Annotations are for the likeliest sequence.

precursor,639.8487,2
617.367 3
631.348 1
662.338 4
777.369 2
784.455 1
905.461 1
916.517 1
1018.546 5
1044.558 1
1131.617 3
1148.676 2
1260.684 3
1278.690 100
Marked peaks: b5 at 617.367; y6 at 662.338; y7 at 777.369; y8 at 905.461; b8 at 916.517; y9 at 1018.546
Possible identities:
* FLLKDPTTKSE (secure, 99%)
Elemental formula: C58H95N13O19
Monoisotopic mass: 1277.6867 Da
Explained intensity: 13%
Cleavages seen: 5 of 10
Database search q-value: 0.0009
Organism: Caenorhabditis elegans
Measured neutral mass: 1277.683 Da
Order taken from the database: F1-L2, P6-T8, K9-E11

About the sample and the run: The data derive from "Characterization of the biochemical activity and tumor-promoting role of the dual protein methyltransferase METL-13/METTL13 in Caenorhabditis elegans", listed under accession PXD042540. The sample analysed here came from Caenorhabditis elegans. The protease here was Glu-C.